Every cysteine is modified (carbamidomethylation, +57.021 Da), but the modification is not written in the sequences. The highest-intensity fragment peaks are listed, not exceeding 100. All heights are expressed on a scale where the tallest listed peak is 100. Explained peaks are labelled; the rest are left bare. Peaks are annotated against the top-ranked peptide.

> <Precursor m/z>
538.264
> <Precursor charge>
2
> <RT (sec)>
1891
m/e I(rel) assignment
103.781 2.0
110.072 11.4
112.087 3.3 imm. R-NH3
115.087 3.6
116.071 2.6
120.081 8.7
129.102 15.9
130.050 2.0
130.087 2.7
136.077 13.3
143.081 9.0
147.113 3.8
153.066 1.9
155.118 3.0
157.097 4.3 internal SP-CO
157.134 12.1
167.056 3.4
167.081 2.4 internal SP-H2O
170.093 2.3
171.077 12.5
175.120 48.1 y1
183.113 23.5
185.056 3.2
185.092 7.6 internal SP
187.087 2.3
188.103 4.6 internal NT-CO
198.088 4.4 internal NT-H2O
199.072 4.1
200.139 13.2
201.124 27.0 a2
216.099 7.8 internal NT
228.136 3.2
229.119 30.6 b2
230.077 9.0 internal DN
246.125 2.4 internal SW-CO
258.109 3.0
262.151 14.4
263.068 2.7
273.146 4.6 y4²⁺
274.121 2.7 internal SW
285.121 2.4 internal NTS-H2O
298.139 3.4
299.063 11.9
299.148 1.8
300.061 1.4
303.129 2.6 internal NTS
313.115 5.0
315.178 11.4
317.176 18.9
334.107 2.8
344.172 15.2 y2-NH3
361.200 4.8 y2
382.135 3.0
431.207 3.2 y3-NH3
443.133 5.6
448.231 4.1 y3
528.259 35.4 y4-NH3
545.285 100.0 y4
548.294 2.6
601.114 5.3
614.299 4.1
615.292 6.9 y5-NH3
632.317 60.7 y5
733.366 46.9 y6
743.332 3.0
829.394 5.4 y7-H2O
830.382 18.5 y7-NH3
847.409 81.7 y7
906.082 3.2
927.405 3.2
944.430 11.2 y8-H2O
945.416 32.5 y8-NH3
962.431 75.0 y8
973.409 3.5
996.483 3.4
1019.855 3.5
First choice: IDNTSPSWR, 99%
Elemental formula: C46H70N14O16
Explained intensity: 71%
Bond coverage: 8 of 8
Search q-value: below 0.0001
Source protein: Uncharacterized protein (FUT82_15435, A0A0B7GUU1)
Position in protein: 169-177
Order not shown by the fragments: none

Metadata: Conditions of this sample: material: cell pellet. The protein sample was treated with trypsin for digestion. The spectra were recorded on Q Exactive.